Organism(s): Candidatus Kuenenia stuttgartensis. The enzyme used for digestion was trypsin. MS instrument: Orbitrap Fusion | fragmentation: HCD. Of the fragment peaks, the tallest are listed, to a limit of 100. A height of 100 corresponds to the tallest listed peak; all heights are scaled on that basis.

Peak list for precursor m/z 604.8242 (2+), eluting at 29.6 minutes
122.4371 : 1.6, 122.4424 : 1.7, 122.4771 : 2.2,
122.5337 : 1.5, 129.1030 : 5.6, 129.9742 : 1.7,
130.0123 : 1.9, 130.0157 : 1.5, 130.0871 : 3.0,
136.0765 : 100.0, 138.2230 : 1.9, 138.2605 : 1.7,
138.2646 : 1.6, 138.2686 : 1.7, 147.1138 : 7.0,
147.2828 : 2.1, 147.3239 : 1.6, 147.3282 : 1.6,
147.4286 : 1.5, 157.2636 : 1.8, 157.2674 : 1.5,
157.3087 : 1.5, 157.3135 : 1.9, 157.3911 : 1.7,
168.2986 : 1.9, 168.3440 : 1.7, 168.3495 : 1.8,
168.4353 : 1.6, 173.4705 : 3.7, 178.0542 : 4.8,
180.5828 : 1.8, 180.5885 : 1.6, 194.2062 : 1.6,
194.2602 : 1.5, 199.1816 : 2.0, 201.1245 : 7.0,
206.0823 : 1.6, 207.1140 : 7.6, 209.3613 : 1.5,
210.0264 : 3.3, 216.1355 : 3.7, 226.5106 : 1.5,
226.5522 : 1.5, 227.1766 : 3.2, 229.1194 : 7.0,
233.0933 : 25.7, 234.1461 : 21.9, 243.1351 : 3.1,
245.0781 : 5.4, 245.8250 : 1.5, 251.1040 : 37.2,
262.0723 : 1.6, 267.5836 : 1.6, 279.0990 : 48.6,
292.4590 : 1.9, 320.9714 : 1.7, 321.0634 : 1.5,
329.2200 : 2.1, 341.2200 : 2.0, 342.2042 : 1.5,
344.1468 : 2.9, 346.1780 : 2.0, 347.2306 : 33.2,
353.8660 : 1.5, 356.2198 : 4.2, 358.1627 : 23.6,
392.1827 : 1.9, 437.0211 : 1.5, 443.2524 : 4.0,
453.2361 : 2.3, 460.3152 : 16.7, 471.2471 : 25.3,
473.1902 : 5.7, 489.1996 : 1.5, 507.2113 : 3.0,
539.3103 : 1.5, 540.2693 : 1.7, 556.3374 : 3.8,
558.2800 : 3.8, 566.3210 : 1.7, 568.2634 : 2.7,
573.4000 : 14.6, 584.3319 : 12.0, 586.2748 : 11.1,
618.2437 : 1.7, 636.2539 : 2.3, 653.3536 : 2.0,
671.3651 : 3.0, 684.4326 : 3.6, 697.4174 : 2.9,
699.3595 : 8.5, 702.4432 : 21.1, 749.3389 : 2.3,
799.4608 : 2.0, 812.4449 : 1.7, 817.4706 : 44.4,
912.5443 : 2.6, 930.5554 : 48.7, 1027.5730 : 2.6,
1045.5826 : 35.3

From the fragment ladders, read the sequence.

The precursor is at m/z 604.8242, its charge is 2+, and its neutral mass is 1207.634 Da.

From a start of water plus a proton (19.018), the y ions read from the C-terminal end:
y1 147.1138: +128.0960 = K
y2 234.1461: +87.0323 = S
y3 347.2306: +113.0845 = L/I
y4 460.3152: +113.0846 = L/I
y5 573.4000: +113.0848 = L/I
y6 702.4432: +129.0432 = E
y7 817.4706: +115.0274 = D
y8 930.5554: +113.0848 = L/I
y9 1045.5826: +115.0272 = D
Subtracting the last y ion from MH+: 163.06 = Y

Beginning at a proton (1.007), read the b ions from the N-terminus:
b2 279.0990: +278.0917 = a gap (could be D + Y, or F + M, or M + M(+15.99), in either order)
b3 392.1827: +113.0837 = L/I
b4 507.2113: +115.0286 = D
b5 636.2539: +129.0426 = E
b6 749.3389: +113.0850 = L/I

Sequence matched: YDLDELILSK (theoretical mass 1207.634 Da). Telling L from I takes more than these masses.

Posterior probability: 99%
Peak labels: 129.10: y1-H2O; 130.09: y1-NH3; 136.08: immonium Y; 147.11: y1; 199.18: int(LI-CO); 201.12: int(LS); 216.14: y2-H2O; 227.18: int(LI); 229.12: int(DL); 234.15: y2; 243.14: int(EL); 245.08: int(DE); 251.10: a2; 279.10: b2; 329.22: y3-H2O; 344.15: int(DLD); 347.23: y3; 356.22: int(ELI); 358.16: int(LDE); 392.18: b3; 460.32: y4; 471.25: int(LDEL); 473.19: int(DLDE); 489.20: b4-H2O; 507.21: b4; 573.40: y5; 618.24: b5-H2O; 636.25: b5; 684.43: y6-H2O; 702.44: y6; 749.34: b6; 799.46: y7-H2O; 817.47: y7; 912.54: y8-H2O; 930.56: y8; 1027.57: y9-H2O; 1045.58: y9